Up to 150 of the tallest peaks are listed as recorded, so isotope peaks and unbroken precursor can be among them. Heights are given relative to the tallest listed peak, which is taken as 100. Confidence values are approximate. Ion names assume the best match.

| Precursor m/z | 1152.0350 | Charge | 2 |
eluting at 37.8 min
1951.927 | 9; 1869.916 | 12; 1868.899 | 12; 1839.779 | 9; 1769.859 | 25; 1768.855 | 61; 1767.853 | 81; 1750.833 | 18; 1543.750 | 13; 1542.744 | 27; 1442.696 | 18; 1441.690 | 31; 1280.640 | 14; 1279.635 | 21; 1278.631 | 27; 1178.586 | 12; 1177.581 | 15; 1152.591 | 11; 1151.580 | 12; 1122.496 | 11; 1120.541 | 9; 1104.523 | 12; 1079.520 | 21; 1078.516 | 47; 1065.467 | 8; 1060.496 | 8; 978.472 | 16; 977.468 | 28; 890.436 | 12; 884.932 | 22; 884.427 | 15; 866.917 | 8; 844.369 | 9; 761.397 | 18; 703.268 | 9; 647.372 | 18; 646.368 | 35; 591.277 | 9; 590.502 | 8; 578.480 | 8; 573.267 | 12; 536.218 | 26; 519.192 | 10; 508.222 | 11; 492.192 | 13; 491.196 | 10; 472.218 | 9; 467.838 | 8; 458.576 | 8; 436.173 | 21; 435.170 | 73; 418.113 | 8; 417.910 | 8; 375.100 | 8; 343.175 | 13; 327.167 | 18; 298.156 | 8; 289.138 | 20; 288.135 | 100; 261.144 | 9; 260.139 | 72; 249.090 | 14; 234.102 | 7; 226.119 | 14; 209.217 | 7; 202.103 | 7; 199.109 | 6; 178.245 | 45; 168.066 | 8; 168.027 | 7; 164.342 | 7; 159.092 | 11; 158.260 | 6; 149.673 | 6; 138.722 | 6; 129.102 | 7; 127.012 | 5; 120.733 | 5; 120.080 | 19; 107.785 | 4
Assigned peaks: imm(F) 120.08 | y1-H2O 129.10 | imm(W) 159.09 | internal-TP 199.11 | internal-PQ 226.12 | internal-M[+15.9949]T 249.09 | a2 260.14 | a2 13C 261.14 | b2 288.14 | b2 13C 289.14 | internal-TPQ 327.17 | b3 435.17 | b3 13C 436.17 | b4-CH4SO 472.22 | a4 508.22 | b4-NH3 519.19 | b4 536.22 | internal-PQTYT 591.28 | y5 646.37 | y5 13C 647.37 | y6 761.40 | b7-H2O 844.37 | y15++ 884.43 | y15++ 13C 884.93 | y7 890.44 | y8 977.47 | y8 13C 978.47 | y9-H2O 1060.50 | y9 1078.52 | y9 13C 1079.52 | y10 1177.58 | y10 13C 1178.59 | y11 1278.63 | y11 13C 1279.64 | y11 13C2 1280.64 | y12 1441.69 | y12 13C 1442.70 | y13 1542.74 | y13 13C 1543.75 | y15-NH3 1750.83 | y15 1767.85 | y15 13C 1768.86 | y15 13C2 1769.86 | y16 1868.90 | y16 13C 1869.92 | y17-CH4SO 1951.93
Ranking:
#1 [+26.0157]-NFM[+15.9949]TPQTYTVTSEDGQWKK (0.90)
Theoretical neutral mass: 2302.0576 Da; Explained intensity: 77%; Bonds covered: 12 of 18; Measured neutral mass: 2302.055 Da

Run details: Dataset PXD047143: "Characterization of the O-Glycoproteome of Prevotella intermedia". The specimen is from Prevotella intermedia ATCC 25611 = DSM 20706. The sample: strain: ATCC 25611. The sample was digested using trypsin. Mass spectrometer used: Orbitrap Fusion Lumos.